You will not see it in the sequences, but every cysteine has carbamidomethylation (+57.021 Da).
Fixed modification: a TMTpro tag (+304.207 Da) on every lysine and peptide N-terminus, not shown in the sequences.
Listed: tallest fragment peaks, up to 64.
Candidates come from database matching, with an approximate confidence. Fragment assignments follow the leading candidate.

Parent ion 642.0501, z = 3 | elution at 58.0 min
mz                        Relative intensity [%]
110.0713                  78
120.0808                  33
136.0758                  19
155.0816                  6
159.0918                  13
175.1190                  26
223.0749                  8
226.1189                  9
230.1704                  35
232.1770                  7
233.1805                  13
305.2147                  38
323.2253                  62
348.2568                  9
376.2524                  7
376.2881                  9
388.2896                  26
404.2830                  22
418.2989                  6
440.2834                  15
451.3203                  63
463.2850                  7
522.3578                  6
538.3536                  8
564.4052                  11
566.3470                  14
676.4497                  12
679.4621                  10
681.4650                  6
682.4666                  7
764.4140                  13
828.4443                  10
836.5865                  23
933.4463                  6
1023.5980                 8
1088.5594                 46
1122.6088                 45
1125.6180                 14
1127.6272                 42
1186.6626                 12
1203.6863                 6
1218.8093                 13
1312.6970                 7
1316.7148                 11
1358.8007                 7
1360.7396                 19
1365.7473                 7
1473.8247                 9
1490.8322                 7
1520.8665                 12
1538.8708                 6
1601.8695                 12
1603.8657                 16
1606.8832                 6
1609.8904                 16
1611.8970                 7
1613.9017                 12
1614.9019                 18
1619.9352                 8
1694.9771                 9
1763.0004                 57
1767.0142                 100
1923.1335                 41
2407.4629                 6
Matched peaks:
y1: 451.3203
y6: 1088.5594
whole tag: 305.2147
immonium F: 120.0808
b2: 836.5865
b1: 404.2830
immonium Y: 136.0758
y2: 566.3470
y7: 1520.8665
y4: 828.4443
b7: 1473.8247
a1: 376.2881
b6: 1358.8007
Peptide call: VKPYFDDK (good)
PTMs: only the fixed ones
Theoretical neutral mass: 1923.1287 Da
Precursor mass error: -0.1 ppm
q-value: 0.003
Measured neutral mass: 1923.128 Da
Termini: one end was not made by the enzyme
Order taken from the database: P3-Y4, F5-D6

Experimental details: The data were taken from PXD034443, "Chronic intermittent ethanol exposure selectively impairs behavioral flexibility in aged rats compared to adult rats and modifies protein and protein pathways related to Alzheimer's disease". The material is from Rattus norvegicus. Protein digestion was performed with trypsin. The mass spectrometer used for acquisition was Q Exactive HF.